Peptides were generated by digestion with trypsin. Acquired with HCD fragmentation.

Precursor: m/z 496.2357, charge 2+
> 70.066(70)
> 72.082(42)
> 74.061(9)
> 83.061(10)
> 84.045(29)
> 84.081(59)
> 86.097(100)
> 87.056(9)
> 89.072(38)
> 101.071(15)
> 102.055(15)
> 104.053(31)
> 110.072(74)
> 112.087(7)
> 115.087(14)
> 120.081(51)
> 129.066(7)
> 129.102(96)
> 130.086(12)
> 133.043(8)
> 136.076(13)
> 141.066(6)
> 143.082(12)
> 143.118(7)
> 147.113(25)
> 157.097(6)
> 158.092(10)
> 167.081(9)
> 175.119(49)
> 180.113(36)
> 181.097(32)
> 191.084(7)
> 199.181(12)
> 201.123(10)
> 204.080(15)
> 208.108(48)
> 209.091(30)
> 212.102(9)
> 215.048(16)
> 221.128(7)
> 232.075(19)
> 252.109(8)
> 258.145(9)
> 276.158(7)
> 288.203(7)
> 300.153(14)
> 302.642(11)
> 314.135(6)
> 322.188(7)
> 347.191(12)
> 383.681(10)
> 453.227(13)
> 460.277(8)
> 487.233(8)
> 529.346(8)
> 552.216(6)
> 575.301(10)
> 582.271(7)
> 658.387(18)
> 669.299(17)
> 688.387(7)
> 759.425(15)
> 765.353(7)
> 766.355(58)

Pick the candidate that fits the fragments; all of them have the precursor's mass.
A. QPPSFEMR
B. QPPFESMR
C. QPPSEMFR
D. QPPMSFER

Pick C, QPPSEMFR. Matched b and y fragment ions: 5 for A, 4 for B, 7 for C and 4 for D.

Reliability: near certain, 99%
Peak identities: 70.066 -> imm P, 84.045 -> imm E-18, 101.071 -> a1, 102.055 -> imm E, 104.053 -> imm M, 112.087 -> imm R-17, 120.081 -> imm F, 158.092 -> y1-17, 175.119 -> y1, 208.108 -> b2-18, 209.091 -> b2-17, 314.135 -> internal-PSE, 322.188 -> y2, 383.681 -> y6^2+, 453.227 -> y3, 487.233 -> prec-18^2+, 582.271 -> y4, 669.299 -> y5, 766.355 -> y6
Likely co-fragmented peptide: AC[Carbamidomethyl]ALDIAEK, 2+, precursor 495.75. Ions: 147.113 -> y1, 232.075 -> b2, 347.191 -> y3, 460.277 -> y4, 575.301 -> y5, 688.387 -> y6, 759.425 -> y7